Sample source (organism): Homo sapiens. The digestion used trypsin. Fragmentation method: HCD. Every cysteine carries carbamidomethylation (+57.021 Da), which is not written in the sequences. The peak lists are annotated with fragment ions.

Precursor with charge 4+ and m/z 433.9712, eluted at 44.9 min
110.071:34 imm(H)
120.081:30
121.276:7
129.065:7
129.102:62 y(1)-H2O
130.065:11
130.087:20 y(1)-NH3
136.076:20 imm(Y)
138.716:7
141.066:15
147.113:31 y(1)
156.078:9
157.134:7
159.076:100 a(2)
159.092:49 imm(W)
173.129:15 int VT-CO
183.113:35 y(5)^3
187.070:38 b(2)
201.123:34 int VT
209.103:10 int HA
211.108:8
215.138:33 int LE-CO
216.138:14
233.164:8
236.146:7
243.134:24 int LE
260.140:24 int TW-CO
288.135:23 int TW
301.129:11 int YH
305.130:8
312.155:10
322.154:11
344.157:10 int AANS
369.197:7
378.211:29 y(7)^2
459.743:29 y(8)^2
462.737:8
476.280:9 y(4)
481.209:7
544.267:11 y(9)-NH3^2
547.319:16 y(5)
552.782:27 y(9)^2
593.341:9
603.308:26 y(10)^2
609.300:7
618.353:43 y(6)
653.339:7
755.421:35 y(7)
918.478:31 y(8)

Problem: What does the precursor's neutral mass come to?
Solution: Take the m/z, subtract 1.00728, multiply what remains by 4, and you get 1731.856 Da.

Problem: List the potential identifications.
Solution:
1) DALEVTWYHAANSKK, 99%